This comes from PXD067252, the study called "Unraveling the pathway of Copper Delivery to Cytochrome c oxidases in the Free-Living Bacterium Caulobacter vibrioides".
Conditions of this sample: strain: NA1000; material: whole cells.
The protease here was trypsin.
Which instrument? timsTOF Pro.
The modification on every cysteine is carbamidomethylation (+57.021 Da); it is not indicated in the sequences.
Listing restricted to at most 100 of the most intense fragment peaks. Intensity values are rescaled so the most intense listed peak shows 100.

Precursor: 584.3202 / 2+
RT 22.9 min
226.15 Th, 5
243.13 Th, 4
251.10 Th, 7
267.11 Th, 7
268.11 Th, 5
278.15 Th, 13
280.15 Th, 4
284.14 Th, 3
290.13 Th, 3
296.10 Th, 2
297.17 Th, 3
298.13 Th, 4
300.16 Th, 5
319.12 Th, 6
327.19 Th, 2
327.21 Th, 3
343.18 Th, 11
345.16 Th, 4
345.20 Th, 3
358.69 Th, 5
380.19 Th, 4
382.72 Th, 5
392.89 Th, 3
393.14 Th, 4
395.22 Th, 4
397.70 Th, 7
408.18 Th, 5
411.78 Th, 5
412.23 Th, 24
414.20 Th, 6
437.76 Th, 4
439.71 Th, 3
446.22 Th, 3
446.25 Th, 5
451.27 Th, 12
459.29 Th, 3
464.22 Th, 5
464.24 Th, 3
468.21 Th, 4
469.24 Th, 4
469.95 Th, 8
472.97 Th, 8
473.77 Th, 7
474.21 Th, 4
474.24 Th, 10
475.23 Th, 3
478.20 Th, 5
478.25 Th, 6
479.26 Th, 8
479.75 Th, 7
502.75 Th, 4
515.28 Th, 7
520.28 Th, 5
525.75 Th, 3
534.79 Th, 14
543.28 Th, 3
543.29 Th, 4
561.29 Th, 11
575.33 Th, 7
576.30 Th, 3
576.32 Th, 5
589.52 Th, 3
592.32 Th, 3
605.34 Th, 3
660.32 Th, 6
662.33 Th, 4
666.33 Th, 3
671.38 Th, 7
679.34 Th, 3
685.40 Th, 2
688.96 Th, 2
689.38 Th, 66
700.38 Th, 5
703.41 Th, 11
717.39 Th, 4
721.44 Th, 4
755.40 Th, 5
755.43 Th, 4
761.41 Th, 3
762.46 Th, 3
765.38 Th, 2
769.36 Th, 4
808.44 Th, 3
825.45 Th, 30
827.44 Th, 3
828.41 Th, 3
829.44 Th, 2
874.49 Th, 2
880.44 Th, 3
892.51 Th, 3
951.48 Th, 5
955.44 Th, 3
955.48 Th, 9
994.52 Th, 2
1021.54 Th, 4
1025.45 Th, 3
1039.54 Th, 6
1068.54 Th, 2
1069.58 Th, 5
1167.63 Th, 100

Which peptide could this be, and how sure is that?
{"VLEHPKWMK": "99%"}

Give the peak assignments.
689.38 = y(5)+, 534.79 = y(8)++, 278.15 = y(2)+, 451.27 = a(4)+, 955.48 = y(7)+, 479.26 = b(4)+, 478.25 = y(7)++, 576.32 = b(5)+, 1021.54 = b(8)+, 469.24 = y(7)-H2O++, 502.75 = b(8)-NH3++, 464.24 = y(3)+, 345.20 = y(5)++, 543.28 = int PKWM, 592.32 = y(4)+